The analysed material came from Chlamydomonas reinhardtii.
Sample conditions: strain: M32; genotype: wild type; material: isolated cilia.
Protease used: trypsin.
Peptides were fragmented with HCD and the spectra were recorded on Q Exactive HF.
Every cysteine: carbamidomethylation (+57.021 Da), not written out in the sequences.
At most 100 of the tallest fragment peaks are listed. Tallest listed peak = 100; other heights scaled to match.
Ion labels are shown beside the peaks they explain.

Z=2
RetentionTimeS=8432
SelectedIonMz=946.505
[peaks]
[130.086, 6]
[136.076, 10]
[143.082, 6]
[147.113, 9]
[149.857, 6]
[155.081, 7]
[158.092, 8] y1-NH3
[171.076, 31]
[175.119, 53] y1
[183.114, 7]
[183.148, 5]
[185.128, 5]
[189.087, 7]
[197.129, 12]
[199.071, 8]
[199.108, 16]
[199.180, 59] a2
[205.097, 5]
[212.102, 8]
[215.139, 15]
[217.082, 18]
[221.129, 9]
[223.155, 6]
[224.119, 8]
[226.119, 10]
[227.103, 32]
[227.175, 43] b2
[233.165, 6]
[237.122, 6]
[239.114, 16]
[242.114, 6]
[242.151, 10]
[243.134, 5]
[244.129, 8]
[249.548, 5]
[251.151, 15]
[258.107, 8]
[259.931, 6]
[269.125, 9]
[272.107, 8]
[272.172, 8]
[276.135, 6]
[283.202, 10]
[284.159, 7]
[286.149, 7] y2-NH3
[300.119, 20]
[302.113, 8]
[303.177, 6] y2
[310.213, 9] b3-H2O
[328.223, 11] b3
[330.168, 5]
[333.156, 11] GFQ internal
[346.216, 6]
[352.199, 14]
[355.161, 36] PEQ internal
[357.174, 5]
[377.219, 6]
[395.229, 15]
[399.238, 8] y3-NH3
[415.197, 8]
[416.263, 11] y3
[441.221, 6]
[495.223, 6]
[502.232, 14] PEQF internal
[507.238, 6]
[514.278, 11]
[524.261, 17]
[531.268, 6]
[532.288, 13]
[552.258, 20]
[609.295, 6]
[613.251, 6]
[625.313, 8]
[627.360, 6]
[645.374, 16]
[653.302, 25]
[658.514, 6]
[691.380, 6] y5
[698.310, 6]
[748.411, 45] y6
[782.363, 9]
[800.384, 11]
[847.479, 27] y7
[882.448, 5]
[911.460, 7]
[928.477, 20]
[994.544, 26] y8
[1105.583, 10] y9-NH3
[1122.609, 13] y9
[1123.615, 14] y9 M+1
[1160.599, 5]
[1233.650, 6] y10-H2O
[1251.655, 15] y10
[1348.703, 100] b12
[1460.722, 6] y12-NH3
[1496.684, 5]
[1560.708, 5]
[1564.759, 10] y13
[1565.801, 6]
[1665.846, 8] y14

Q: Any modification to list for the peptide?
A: Negative.

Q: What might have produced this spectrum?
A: LLTSEPEQFVGFQLQR
Conf.: 0.99
Other contenders: none